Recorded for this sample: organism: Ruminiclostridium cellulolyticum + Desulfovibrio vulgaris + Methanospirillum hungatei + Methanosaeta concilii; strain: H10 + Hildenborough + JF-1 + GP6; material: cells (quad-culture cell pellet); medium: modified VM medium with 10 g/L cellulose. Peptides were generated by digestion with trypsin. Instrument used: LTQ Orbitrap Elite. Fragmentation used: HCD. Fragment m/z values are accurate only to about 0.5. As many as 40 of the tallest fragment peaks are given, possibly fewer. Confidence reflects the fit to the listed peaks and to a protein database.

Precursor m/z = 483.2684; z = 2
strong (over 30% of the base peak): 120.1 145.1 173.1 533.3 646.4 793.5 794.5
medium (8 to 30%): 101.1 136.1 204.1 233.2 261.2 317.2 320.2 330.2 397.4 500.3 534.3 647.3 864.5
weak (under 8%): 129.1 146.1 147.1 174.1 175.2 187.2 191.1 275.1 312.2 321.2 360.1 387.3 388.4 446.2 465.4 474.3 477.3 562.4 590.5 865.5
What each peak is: 120.1 = immonium F | 129.1 = y1-H2O | 145.1 = a2 | 147.1 = y1 | 173.1 = b2 | 187.2 = y2-NH3 | 204.1 = y2 | 317.2 = y3 | 320.2 = b3 | 388.4 = y7-H2O 2+ | 397.4 = y7 2+ | 446.2 = y4 | 474.3 = p-H2O 2+ | 533.3 = y5 | 534.3 = y5 isotope | 646.4 = y6 | 647.3 = y6 isotope | 793.5 = y7 | 794.5 = y7 isotope | 864.5 = y8 | 865.5 = y8 isotope
Possible identities:
#1 TAFLSELGK	99%
Elemental formula: C44H72N10O14
Calculated mass: 964.5229 Da
Mass error: -0.7 ppm
Matched intensity: 82%
Bonds covered: 8 of 8
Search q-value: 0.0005
Protein match: Pyridinium-3,5-bisthiocarboxylic acid mononucleotide nickel insertion protein (larC, B8I4P2)
Position in protein: 29-37
Measured neutral mass: 964.522 Da
Stretches of unproven order: none